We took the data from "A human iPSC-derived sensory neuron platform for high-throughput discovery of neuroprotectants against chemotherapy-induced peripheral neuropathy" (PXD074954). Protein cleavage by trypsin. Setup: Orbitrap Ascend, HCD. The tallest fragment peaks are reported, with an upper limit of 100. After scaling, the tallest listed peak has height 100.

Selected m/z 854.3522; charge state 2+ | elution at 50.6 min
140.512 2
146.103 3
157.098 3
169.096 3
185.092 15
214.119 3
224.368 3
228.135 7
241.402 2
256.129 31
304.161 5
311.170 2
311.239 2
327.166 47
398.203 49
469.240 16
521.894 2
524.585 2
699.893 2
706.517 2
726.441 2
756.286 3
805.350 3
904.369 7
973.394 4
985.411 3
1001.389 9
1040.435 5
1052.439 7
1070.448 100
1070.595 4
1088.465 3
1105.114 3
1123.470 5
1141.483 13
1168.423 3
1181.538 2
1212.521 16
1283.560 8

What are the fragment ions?
y2 304.161, y10 904.369, y12 1168.423, b2 185.092, b3 256.129, b4 327.166, b5 398.203, b6 469.240, y11-H3PO4 973.394, y12-H3PO4 1070.448, y13-H3PO4 1141.483, y14-H3PO4 1212.521, y15-H3PO4 1283.560, a2 157.098, a3 228.135, internal AP 169.096, internal AAA 214.119, internal AAAP 311.170

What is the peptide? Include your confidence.
[Acetyl]-AAAAAAAPS[Phospho]GGGGGGEEER (0.99)

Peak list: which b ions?
b2, b3, b4, b5 and b6.

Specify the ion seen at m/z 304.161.
You are looking at y2 at m/z 304.161, which corresponds to the last 2 residues (ER), charge 1+.

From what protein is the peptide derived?
Isoform B of Methyl-CpG-binding protein 2 (MECP2, P51608-2), residues 2 to 20.

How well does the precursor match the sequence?
We calculate m/z 854.3521, so the error is +0.1 ppm.